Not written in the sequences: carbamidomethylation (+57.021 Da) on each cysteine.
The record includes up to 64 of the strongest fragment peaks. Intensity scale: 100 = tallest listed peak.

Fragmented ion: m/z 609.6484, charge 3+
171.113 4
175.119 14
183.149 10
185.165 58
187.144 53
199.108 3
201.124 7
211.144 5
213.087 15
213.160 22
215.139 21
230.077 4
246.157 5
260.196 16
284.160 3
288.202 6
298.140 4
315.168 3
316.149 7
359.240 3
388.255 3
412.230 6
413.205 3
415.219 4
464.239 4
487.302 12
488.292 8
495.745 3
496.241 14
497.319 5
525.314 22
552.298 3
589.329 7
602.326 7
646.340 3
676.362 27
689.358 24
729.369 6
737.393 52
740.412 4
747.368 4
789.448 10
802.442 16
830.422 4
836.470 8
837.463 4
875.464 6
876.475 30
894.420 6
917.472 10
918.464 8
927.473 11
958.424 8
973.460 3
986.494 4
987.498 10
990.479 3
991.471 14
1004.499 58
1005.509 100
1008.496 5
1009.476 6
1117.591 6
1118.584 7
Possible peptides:
1. RSPALPDVPTM[+15.9949]EEAGLK [very strong, 99%]
PTMs: oxidation on M11
Molecular formula: C78H131N21O27S
Precursor error: -0.6 ppm
Share of listed intensity explained: 21%
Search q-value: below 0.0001
Protein's organism: Cupriavidus metallidurans
Precursor neutral mass: 1825.923 Da
Residues whose order the peaks leave open: R1-A4, P6-D7, T10-M11, A14-G15, L16-K17
Ion assignments: y2 260.20 | y4 388.26 | b4 412.23 | y9-CH4SO++ 464.24 | y9++ 496.24 | a5 497.32 | b5 525.31 | y6 646.34 | b7 737.39 | y8-CH4SO 830.42 | y8 894.42 | y9-CH4SO 927.47 | y9-H2O 973.46 | y9 991.47 | b11-CH4SO 1117.59
Further peaks fit a co-eluting peptide: VLSDLSDQLAR/2 at m/z 608.83, with y1 175.12 | b2 213.16 | y2 246.16 | y3 359.24 | b4 415.22 | y5 602.33 | y6 689.36 | y7 802.44 | y8 917.47 | y9 1004.50

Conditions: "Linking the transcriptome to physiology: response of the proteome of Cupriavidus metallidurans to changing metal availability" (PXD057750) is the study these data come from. Species: Cupriavidus metallidurans CH34. Recorded for this sample: medium: Tris-buffered mineral salt medium with sodium gluconate. Proteolysis was carried out with trypsin. Acquired on Orbitrap Exploris 480 with HCD.